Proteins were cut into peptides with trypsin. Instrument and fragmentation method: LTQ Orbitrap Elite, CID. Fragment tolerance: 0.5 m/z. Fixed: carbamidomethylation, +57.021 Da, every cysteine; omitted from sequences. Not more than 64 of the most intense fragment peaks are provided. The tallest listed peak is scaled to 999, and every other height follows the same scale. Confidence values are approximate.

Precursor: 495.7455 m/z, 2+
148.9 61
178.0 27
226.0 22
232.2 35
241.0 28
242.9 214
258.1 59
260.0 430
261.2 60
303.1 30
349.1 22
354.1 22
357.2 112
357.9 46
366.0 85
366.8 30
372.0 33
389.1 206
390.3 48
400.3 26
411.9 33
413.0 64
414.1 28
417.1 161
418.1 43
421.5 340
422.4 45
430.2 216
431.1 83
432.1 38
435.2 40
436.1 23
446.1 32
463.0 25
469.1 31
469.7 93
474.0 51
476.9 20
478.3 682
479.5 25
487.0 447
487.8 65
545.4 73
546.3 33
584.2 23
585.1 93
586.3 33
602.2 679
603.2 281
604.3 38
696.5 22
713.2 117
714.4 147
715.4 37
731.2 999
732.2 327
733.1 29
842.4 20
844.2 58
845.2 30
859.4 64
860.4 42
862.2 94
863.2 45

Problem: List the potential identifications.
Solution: MQEGQNRK
Confidence: very strong

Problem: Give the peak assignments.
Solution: 303.1 = y2 | 417.1 = y3 | 602.2 = y5 | 731.2 = y6 | 366.0 = y6 2+ | 859.4 = y7 | 430.2 = y7 2+ | 260.0 = b2 | 389.1 = b3 | 446.1 = b4 | 844.2 = b7 | 585.1 = y5-NH3 | 713.2 = y6-H2O | 357.2 = y6-H2O 2+ | 842.4 = y7-NH3 | 242.9 = b2-NH3 | 372.0 = b3-NH3 | 487.0 = parent-H2O 2+ | 603.2 = y5 isotope | 732.2 = y6 isotope | 845.2 = b7 isotope | 860.4 = y7 isotope

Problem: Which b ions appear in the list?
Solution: b2, b3, b4 and b7.

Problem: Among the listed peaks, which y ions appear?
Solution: y2, y3, y5, y6 and y7.